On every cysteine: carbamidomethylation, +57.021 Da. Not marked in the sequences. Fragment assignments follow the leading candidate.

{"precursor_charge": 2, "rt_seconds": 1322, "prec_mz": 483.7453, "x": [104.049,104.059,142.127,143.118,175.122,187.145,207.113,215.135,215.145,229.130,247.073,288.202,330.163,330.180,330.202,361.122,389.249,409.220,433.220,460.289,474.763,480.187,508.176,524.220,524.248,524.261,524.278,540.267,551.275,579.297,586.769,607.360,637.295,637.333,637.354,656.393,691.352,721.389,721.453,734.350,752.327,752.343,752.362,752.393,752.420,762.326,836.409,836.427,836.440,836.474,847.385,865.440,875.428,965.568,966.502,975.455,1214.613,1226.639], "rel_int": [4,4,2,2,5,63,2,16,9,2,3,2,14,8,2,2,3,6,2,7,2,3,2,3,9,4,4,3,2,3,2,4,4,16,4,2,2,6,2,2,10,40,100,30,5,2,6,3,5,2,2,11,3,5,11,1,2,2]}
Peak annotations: 175.122: y1; 187.145: a2; 229.130: y2-NH3; 330.163: b3; 409.220: y3; 433.220: y7++; 524.248: y4; 540.267: b5-H2O; 637.333: y5; 734.350: y6-H2O; 752.362: y6; 865.440: y7
Best match: TLDLDYAR
Posterior probability: 99%
PTMs: none; Calculated monoisotopic mass: 965.4818 Da; Precursor mass error: -6.0 ppm; Intensity explained: 49%; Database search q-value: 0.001; From protein: Gamma-soluble NSF attachment protein (T265_07569, A0A074ZGP8); Precursor neutral mass: 965.476 Da; Order not shown by the fragments: Y6-A7

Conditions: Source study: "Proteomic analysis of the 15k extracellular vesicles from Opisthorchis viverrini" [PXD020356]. Sample from Opisthorchis viverrini. Experimental condition: material: extracellular vesicles pelleting at 15,000 g (microvesicles); extract: EV cargo (luminal) proteins. The sample was digested using trypsin. Acquisition instrument: TripleTOF 6600.